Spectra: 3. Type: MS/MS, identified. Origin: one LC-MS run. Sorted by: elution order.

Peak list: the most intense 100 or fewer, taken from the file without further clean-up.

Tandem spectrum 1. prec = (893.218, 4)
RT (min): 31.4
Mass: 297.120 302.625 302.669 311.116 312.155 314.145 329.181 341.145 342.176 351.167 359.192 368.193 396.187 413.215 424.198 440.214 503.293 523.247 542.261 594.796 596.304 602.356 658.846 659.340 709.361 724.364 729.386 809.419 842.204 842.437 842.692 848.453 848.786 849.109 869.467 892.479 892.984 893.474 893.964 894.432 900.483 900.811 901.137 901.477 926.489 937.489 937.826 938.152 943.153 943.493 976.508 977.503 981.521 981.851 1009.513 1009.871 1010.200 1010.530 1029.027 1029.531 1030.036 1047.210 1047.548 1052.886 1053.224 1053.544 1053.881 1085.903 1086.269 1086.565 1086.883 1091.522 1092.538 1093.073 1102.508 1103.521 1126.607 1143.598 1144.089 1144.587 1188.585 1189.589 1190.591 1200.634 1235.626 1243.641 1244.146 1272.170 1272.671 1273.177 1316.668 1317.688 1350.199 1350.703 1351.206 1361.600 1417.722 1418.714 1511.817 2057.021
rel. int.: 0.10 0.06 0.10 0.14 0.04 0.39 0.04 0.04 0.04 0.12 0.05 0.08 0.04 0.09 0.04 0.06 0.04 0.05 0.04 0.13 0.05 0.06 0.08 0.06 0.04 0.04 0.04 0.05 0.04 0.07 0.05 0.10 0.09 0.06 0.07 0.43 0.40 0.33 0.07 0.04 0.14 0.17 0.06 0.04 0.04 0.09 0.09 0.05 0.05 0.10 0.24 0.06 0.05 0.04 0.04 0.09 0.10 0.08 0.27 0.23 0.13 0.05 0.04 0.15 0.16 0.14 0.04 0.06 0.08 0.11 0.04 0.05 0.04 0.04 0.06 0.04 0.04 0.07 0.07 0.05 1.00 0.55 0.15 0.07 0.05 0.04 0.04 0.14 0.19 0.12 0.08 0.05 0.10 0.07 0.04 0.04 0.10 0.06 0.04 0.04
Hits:
1. ANQVESLQGVGSITKPNEVTVTKPDGSTEVINTR picked at isotope +1, 98%
Matched peaks:
1188.585 → y11
1189.589 → y11 13C
314.145 → b3
1029.027 → y19²⁺
976.508 → y9
1029.531 → y19²⁺ 13C
1272.671 → y24²⁺ 13C
900.811 → y26³⁺ 13C
1053.224 → y30³⁺ 13C
1052.886 → y30³⁺
1190.591 → y11 13C2
900.483 → y26³⁺
1272.170 → y24²⁺
594.796 → y11²⁺
1030.036 → y19²⁺ 13C2
1273.177 → y24²⁺ 13C2
297.120 → b3-NH3
848.453 → y24³⁺
1350.199 → y26²⁺
1010.200 → y29³⁺ 13C
1417.722 → y13
943.493 → y27³⁺ 13C
1009.871 → y29³⁺
413.215 → b4
848.786 → y24³⁺ 13C
658.846 → y12²⁺
1010.530 → y29³⁺ 13C2
1316.668 → y12
1350.703 → y26²⁺ 13C
1143.598 → y21²⁺
1085.903 → y31³⁺
977.503 → y9 13C
1418.714 → y13 13C
440.214 → int. PNEV
602.356 → y5
943.153 → y27³⁺
1091.522 → y10
359.192 → int. GSIT
809.419 → y15²⁺
1093.073 → y20²⁺
342.176 → int. NQV
1351.206 → y26²⁺ 13C2
329.181 → int. SLQ
396.187 → b4-NH3
341.145 → int. PNE
1243.641 → y23²⁺
1244.146 → y23²⁺ 13C
724.364 → b7-H2O
542.261 → b5
503.293 → y4
709.361 → y13²⁺
1009.513 → b10-NH3
2057.021 → y19

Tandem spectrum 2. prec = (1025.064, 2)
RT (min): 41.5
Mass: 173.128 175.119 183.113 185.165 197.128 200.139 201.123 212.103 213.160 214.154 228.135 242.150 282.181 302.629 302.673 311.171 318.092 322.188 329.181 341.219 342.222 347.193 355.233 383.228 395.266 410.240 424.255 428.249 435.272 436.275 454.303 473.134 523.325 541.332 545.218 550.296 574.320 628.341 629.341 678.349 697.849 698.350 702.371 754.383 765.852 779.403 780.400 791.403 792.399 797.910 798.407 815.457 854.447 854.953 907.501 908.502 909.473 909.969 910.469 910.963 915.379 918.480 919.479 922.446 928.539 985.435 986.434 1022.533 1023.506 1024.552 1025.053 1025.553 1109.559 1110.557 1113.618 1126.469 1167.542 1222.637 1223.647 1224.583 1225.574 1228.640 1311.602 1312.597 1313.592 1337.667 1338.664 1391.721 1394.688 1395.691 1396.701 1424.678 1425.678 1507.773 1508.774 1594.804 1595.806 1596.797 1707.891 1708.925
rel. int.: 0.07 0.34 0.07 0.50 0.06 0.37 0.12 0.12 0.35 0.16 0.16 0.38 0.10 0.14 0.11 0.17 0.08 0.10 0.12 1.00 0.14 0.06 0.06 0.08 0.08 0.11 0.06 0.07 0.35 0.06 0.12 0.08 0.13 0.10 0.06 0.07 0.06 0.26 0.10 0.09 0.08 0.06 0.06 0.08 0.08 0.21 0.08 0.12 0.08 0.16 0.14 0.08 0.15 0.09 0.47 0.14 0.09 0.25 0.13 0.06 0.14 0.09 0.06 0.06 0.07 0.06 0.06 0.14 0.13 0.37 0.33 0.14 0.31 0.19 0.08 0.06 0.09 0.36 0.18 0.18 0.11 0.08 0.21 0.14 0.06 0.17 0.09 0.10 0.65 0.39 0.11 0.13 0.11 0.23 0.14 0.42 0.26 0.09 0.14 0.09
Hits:
1. VIQLSLGDLSDKTQDIFR picked at isotope +1, 90%
Matched peaks:
341.219 → b3
1394.688 → y12
185.165 → a2
907.501 → y7
1594.804 → y14
1395.691 → y12 13C
242.150 → int. IQ
1024.552 → precursor²⁺
1222.637 → y10
435.272 → y3
213.160 → b2
175.119 → y1
1025.053 → precursor²⁺ 13C
1109.559 → y9
1595.806 → y14 13C
909.969 → y16-NH3²⁺
1507.773 → y13
779.403 → y6
1110.557 → y9 13C
1223.647 → y10 13C
311.171 → int. QLS-H2O
1337.667 → y11
214.154 → int. IQ-CO
797.910 → y14²⁺
854.447 → y15²⁺
1025.553 → precursor²⁺ 13C2
1022.533 → y8
342.222 → b3 13C
1707.891 → y15
908.502 → y7 13C
1508.774 → y13 13C
798.407 → y14²⁺ 13C
910.469 → y16-NH3²⁺ 13C
523.325 → b5-H2O
201.123 → int. LS
329.181 → int. QLS
454.303 → b4
1396.701 → y12 13C2
541.332 → b5
322.188 → y2
1708.925 → b16-H2O
918.480 → y16²⁺
854.953 → y15²⁺ 13C
909.473 → y16-H2O²⁺
1596.797 → y14 13C2
1338.664 → y11 13C
780.400 → y6 13C
697.849 → y12²⁺
754.383 → y13²⁺
550.296 → y4
173.128 → int. LS-CO
183.113 → int. LS-H2O
698.350 → y12²⁺ 13C
355.233 → int. IQL
436.275 → y3 13C
910.963 → y16-NH3²⁺ 13C2

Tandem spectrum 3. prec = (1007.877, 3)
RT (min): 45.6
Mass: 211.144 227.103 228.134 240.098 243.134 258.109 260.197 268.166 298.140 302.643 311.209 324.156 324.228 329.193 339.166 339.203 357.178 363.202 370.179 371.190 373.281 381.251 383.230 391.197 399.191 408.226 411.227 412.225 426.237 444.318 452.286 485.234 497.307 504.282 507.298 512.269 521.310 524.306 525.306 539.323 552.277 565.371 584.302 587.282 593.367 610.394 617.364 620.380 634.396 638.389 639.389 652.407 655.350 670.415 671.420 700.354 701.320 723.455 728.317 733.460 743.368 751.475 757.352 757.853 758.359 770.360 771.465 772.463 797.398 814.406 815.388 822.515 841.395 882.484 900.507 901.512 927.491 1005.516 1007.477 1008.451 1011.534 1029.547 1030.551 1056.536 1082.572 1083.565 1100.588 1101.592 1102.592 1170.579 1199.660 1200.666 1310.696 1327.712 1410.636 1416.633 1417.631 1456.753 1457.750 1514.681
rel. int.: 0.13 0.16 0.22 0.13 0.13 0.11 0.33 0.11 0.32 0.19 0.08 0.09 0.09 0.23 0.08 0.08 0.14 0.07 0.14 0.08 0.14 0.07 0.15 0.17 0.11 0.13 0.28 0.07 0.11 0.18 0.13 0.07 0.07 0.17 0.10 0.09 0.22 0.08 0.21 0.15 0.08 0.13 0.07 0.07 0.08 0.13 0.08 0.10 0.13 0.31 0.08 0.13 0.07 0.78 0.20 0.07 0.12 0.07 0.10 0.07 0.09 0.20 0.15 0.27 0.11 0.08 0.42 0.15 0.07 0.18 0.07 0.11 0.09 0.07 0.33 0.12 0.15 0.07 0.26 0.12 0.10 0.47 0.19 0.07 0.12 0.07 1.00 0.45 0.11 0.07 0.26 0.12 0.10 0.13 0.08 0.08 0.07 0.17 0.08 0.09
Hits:
1. VSAGPIIIASSQGGVNIEQVAEETPEAIIK picked at isotope +1, 95%
Matched peaks:
1100.588 → y10
670.415 → y6
1029.547 → y9
1101.592 → y10 13C
771.465 → y7
260.197 → y2
900.507 → y8
298.140 → int. PEA
638.389 → b7
411.227 → int. PEAI
1199.660 → y11
228.134 → int. NI
525.306 → b6
751.475 → b8
671.420 → y6 13C
1030.551 → y9 13C
444.318 → y4
1456.753 → y13
227.103 → int. PE
772.463 → y7 13C
357.178 → int. NIE
373.281 → y3
610.394 → a7
240.098 → int. EQ-H2O
1327.712 → y12
652.407 → y6-H2O
211.144 → int. PI
243.134 → int. IE
1200.666 → y11 13C
901.512 → y8 13C
1082.572 → y10-H2O
258.109 → int. EQ
822.515 → b9
1102.592 → y10 13C2
268.166 → int. GPI
399.191 → int. TPEA
507.298 → b6-H2O
1310.696 → y12-NH3
1011.534 → y9-H2O
620.380 → b7-H2O
324.228 → int. PII
639.389 → b7 13C
524.306 → int. PEAII
1457.750 → y13 13C
339.203 → int. AGPI
339.166 → int. NIE-H2O
1056.536 → y20²⁺
381.251 → int. GPII
497.307 → a6
882.484 → y8-H2O
733.460 → b8-H2O
655.350 → y12-H2O²⁺
485.234 → int. NIEQ
412.225 → b5

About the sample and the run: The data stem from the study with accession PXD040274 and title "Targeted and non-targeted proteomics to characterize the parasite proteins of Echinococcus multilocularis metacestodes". The analysed material came from Echinococcus multilocularis. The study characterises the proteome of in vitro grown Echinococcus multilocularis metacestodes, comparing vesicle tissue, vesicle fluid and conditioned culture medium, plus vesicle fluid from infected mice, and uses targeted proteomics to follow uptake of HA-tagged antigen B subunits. Sample details: material: metacestode vesicle tissue; method: nanoLC C18, Q Exactive, data-dependent label-free. Enzyme used for proteolysis: trypsin. Fragmented by HCD.